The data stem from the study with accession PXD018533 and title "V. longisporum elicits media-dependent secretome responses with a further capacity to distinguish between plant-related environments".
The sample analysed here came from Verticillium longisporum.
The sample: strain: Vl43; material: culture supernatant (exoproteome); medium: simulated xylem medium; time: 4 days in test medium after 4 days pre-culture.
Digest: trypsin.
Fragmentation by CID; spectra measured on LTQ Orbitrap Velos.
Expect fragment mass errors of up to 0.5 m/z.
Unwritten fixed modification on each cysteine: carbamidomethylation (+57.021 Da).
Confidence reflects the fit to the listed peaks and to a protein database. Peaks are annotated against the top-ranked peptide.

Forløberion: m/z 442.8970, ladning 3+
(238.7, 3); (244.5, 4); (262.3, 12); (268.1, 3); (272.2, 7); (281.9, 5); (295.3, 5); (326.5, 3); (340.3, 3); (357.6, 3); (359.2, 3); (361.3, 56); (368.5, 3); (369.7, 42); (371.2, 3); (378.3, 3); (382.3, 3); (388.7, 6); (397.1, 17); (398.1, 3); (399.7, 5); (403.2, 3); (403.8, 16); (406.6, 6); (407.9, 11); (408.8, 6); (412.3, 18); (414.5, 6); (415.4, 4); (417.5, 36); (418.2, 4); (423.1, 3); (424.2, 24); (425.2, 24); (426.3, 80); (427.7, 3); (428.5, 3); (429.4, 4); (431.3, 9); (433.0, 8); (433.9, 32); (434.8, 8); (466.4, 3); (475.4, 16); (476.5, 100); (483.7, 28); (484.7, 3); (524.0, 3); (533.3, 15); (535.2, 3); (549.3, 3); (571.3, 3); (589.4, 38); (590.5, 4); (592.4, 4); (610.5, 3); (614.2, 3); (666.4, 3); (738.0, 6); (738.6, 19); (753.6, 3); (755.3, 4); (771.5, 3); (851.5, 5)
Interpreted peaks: y2 +SR 262.3 | y3 +V 361.3 | y4 +D 476.5 | y5 +L 589.4 | y12+++ 424.2 | b8 738.6 | b8++ 369.7 | b9 +L 851.5 | b9++ 426.3 | b10++ +D 483.7 | b11++ +V 533.3 | b9-H2O++ 417.5 | y5 isotope 590.5
Possible identities: {"GGGLTHQSLDVSR": "40%", "GGGLTHQLSDVSR": "30%", "something else": "30%"}
Measured neutral mass: 1325.669 Da